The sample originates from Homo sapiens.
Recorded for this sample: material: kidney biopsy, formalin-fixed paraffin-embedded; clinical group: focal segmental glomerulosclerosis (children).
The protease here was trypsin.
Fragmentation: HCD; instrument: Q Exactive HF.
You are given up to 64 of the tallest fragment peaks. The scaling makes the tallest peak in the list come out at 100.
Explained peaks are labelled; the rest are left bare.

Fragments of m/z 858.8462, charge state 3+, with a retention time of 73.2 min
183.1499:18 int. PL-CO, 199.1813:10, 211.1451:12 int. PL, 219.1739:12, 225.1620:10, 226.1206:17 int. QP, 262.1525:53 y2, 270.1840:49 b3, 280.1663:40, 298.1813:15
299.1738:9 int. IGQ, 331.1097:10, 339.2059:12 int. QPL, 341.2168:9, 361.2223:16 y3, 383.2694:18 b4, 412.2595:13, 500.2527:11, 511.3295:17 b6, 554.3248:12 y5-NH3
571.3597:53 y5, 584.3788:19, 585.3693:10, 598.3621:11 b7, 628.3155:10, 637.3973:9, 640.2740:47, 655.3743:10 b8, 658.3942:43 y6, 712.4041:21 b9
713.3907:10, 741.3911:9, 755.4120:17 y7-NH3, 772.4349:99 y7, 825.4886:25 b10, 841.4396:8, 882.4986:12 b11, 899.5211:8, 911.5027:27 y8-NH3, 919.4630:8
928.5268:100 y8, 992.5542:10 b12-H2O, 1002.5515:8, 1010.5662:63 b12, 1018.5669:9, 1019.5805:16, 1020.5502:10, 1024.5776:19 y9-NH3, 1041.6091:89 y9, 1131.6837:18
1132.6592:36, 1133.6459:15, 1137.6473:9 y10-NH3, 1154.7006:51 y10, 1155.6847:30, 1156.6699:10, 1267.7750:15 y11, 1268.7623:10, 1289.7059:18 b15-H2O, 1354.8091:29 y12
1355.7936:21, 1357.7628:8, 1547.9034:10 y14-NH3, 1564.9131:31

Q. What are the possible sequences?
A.
1. VAVLGASGGIGQPLSLLLK[+27.9949]NSPLVSR, 0.90

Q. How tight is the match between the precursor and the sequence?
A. Expected m/z 858.8374; deviation +10.2 ppm.

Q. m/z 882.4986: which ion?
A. m/z 882.4986 = b11; the first 11 residues (VAVLGASGGIG), charge 1+.

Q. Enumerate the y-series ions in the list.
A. y2, y3, y5, y6, y7, y8, y9, y10, y11 and y12.

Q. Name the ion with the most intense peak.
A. At m/z 928.5268 the ion is y8, which denotes the last 8 residues (KNSPLVSR), charge 1+.